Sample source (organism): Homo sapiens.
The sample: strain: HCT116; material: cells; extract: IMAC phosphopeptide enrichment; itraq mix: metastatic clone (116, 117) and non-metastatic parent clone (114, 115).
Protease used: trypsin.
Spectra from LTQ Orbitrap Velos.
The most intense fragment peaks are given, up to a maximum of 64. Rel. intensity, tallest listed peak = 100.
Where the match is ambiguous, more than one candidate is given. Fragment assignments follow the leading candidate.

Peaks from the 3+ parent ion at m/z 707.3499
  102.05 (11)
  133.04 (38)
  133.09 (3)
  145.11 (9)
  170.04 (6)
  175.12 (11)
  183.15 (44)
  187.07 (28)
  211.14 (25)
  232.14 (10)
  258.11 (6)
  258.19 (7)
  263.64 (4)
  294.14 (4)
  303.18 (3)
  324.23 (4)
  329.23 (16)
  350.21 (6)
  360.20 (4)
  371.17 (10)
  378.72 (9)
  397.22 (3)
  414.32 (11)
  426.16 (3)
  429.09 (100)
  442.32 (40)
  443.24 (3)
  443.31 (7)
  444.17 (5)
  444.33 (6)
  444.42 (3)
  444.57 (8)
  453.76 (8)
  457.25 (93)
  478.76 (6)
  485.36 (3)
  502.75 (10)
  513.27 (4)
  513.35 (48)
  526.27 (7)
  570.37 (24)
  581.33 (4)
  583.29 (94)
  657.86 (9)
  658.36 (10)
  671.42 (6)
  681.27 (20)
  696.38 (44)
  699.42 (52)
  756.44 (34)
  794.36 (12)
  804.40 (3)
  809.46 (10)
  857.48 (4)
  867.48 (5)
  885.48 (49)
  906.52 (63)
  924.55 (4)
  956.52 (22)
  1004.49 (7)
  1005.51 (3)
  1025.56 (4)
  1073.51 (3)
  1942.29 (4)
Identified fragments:
mz,ion
175.12,y1+ +R
232.14,y2+ +G
303.18,y3+ +A
360.20,y4+ +G
457.25,y5+ +P
681.27,y7+ +GS(ph)
794.36,y8+ +L
1004.49,y10+ +PL
502.75,y10++
258.19,b1+ +(itraq4)-L
329.23,b2+ +A
442.32,b3+ +L
513.35,b4+ +A
570.37,b5+ +G
699.42,b6+ +E
756.44,b7+ +G
885.48,b8+ +E
956.52,b9+ +A
526.27,y6-H3PO4+
263.64,y6-H3PO4++
583.29,y7-H3PO4+
696.38,y8-H3PO4+
809.46,y9-H3PO4+
906.52,y10-H3PO4+
453.76,y10-H3PO4++
414.32,a3+
485.36,a4+
671.42,a6+
857.48,a8+
183.15,int(PL-CO)
187.07,int(GE)
211.14,int(PL)
258.11,int(AGE)
324.23,int(PLL)
371.17,int(C(cam)PL)
102.05,immonium E
133.04,immonium C(cam)
145.11,tag ion
1005.51,y10+ iso1
Proposed peptides:
* (itraq4)-LALAGEGEAC(cam)PLLGS(ph)PGAGR - 0.99
Elemental formula: C84[13C]3H147N25[15N]O31PS | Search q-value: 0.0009 | Protein match: Interleukin-17 receptor A (IL17RA, Q96F46) | Location: 694-713 | Taxon: Homo sapiens | Residues whose order the peaks leave open: P11-L12, G14-S15